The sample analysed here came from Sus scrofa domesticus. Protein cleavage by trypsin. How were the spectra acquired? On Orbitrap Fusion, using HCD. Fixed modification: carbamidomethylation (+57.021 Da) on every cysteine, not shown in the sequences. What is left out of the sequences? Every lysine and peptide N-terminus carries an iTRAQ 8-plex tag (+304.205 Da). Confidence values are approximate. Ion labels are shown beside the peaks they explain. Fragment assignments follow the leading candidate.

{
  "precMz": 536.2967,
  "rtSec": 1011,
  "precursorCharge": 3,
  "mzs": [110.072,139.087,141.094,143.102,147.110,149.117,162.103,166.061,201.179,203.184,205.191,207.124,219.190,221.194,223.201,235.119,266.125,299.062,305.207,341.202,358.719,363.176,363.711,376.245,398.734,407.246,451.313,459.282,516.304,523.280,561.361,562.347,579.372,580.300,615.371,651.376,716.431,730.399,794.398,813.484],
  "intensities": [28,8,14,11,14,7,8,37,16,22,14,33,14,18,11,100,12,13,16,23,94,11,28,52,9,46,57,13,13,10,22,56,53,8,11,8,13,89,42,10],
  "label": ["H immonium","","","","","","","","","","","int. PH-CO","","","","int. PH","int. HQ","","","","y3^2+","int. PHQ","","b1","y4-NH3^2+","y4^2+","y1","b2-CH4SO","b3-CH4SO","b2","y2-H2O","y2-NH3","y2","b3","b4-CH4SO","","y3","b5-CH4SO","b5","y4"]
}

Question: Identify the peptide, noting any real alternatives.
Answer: AM(ox)GVDPHQK
Conf.: confident